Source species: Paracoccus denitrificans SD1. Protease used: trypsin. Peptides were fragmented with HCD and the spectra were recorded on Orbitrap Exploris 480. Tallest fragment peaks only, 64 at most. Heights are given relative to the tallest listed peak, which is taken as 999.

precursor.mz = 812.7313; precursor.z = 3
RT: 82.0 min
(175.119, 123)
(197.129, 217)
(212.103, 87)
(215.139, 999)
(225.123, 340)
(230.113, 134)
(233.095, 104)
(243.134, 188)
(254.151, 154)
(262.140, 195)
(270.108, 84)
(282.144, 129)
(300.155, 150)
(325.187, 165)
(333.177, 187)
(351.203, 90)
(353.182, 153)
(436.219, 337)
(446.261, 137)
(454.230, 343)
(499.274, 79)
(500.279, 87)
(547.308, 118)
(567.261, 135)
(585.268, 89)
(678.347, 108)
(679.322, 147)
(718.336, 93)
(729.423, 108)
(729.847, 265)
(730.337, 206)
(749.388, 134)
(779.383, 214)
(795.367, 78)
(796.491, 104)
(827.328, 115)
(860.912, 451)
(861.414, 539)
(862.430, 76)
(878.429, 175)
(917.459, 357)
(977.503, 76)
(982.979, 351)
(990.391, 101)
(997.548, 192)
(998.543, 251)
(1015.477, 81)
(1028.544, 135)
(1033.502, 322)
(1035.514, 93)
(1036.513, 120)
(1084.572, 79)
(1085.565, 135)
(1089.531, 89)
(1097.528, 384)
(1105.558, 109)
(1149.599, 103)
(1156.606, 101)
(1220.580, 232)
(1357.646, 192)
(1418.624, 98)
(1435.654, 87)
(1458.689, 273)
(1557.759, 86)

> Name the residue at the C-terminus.
Lysine (K)

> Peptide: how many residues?
A total of 22 residues.

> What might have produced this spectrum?
ELGATMIYVTHDQVEAMTLADK (confidence 99%)

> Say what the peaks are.
215.139,a2
861.414,b8-H2O
860.912,y15^2
1097.528,y20^2
917.459,y16^2
982.979,y17^2
454.230,b5-H2O
225.123,b2-H2O
1033.502,y18^2
1458.689,y13
729.847,y13^2
1220.580,y11
779.383,y14^2
262.140,y2
1357.646,y12
243.134,b2
333.177,y3
878.429,y8
353.182,b4-H2O
300.155,b3
679.322,y12^2
446.261,y4
230.113,int(GAT)
749.388,y7
282.144,b3-H2O
547.308,y5
1105.558,y10
678.347,y6
233.095,int(TM)
585.268,b6-H2O
212.103,int(GAT-H2O)
1557.759,y14
977.503,y9

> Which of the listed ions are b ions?
b2 and b3.

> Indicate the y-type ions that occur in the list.
y2, y3, y4, y5, y6, y7, y8, y9, y10, y11, y12, y13, y14, y15, y16, y17, y18 and y20.

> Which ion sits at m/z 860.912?
m/z 860.912, ion y15^2, the last 15 residues (YVTHDQVEAMTLADK), charge 2+.